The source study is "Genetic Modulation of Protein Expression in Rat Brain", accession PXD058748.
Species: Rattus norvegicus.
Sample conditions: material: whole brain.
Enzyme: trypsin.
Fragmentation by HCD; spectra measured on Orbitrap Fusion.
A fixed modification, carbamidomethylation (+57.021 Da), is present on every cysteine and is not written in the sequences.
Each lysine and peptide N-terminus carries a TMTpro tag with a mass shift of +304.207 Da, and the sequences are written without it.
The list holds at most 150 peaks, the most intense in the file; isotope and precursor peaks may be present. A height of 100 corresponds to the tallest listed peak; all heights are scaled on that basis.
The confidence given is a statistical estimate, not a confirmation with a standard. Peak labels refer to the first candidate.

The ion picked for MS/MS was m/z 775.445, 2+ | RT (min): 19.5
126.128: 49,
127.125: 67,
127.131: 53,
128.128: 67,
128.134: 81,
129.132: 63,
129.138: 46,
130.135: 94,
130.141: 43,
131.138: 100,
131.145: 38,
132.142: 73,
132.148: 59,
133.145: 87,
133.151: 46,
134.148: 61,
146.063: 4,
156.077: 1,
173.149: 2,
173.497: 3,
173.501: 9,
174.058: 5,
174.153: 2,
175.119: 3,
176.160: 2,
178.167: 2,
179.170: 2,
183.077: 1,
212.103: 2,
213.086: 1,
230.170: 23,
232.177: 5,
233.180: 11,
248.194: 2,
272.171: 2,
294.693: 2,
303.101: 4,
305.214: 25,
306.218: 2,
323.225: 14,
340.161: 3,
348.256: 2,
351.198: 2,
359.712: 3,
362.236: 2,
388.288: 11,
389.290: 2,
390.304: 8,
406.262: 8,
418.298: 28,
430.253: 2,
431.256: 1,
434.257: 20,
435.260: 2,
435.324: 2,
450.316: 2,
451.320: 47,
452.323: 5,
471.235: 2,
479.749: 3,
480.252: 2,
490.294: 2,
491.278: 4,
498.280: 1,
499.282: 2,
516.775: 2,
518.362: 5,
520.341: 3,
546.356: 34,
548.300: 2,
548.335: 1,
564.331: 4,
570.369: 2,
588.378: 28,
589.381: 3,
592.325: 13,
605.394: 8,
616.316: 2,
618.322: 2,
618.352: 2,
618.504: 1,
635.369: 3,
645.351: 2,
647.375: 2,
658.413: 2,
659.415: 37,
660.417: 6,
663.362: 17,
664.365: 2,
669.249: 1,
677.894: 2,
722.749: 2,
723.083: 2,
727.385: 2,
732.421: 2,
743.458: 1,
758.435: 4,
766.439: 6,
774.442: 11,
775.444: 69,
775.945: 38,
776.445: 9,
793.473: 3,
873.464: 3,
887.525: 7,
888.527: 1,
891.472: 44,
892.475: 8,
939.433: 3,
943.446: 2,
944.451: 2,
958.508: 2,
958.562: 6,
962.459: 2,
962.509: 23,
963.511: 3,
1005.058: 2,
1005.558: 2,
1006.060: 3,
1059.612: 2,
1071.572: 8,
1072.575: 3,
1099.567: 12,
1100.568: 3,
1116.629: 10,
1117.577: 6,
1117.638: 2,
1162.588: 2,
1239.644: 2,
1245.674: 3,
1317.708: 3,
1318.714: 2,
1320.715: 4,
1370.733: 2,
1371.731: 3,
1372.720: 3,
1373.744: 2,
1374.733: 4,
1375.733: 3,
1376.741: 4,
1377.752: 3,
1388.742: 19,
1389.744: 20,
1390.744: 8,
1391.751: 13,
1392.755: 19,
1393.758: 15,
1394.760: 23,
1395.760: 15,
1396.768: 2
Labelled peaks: 451.320 y1, 588.378 y2, 659.415 y3, 887.525 y5, 958.562 y6, 1059.612 y7, 1116.629 y8, 434.257 b1, 491.278 b2, 592.325 b3, 663.362 b4, 891.472 b6, 962.509 b7, 1099.567 b8, 570.369 y2-H2O, 645.351 b4-H2O, 758.435 b5-H2O, 873.464 b6-H2O, 406.262 a1, 564.331 a3, 635.369 a4, 1071.572 a8, 766.439 precursor-H2O^2, 775.444 precursor^2, 305.214 cleaved tag, 126.128 reporter ion, 127.125 reporter ion, 127.131 reporter ion, 128.128 reporter ion, 128.134 reporter ion, 129.132 reporter ion, 129.138 reporter ion, 130.135 reporter ion, 130.141 reporter ion, 131.138 reporter ion, 131.145 reporter ion, 132.142 reporter ion, 132.148 reporter ion, 133.145 reporter ion, 133.151 reporter ion, 134.148 reporter ion, 306.218 cleaved tag isotope, 435.260 b1 isotope, 452.323 y1 isotope, 589.381 y2 isotope, 660.417 y3 isotope, 664.365 b4 isotope, 775.945 precursor^2 isotope, 776.445 precursor^2 2nd isotope, 888.527 y5 isotope, 892.475 b6 isotope, 963.511 b7 isotope, 1072.575 a8 isotope, 1100.568 b8 isotope, 1117.638 y8 isotope
Plausible peptides:
* EGTALDAHK - 99%
Modified residues: only the fixed ones
Explained intensity: 76%
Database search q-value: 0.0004
Protein: Ephexin-1 (Ngef, Q5BKC9)
Precursor neutral mass: 1548.875 Da